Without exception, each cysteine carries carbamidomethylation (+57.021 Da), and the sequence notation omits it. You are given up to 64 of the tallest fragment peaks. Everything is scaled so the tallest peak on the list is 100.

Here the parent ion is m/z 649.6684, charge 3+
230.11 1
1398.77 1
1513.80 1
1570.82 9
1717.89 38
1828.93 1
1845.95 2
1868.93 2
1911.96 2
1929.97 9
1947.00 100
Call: TQFGDK[hydroxyisobutyryl]IHNFGVIQEK
Confidence in the match: doubtful, 35%
Peak annotations:
230.11: b(2)
1398.77: y(11)
1513.80: y(12)
1570.82: y(13)
1717.89: y(14)
1828.93: y(15)-NH3
1845.95: y(15)
1947.00: parent

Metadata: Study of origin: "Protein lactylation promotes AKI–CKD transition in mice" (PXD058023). Sample: Mus musculus. The sample: material: kidney. Enzyme: trypsin. The measurements were made on timsTOF Pro. Processing: isotope clusters collapsed and converted to charge 1; other peaks left as measured.